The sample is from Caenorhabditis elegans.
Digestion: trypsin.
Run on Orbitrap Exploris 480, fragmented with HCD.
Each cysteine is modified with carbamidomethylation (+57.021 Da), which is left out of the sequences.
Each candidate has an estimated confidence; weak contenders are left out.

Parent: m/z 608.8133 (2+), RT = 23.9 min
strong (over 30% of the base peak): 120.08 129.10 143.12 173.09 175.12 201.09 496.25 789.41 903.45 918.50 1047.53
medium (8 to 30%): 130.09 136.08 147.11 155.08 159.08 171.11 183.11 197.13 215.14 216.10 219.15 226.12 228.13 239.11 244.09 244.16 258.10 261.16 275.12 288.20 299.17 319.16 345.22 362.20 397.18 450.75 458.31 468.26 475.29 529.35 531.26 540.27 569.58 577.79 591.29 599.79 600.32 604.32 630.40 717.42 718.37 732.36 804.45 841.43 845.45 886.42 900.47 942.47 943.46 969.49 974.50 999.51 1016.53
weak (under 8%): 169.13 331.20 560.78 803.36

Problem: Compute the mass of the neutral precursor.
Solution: 1215.612 Da, calculated as (m/z − 1.00728) × 2.

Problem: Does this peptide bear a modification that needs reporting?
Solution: No, nothing to report.

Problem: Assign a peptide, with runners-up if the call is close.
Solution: AELNANELTNK
Assignment confidence: 0.99

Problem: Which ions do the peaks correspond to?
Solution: y1 (147.11), y2 (261.16), y3 (362.20), y4 (475.29), y5 (604.32), y6 (718.37), y7 (789.41), y8 (903.45), y9 (1016.53), b2 (201.09), y1-H2O (129.10), y1-NH3 (130.09), y8-NH3 (886.42), y9-NH3 (999.51), a2 (173.09), int. LNA (299.17)

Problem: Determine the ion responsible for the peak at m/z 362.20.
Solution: m/z: 362.20 | Ion: y3 | Description: the last 3 residues (TNK), charge 1+

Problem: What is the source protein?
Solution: Connector enhancer of kinase suppressor of ras (cnk-1, G5EEW9), residues 646 to 656.

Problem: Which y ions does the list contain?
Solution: y1, y2, y3, y4, y5, y6, y7, y8 and y9.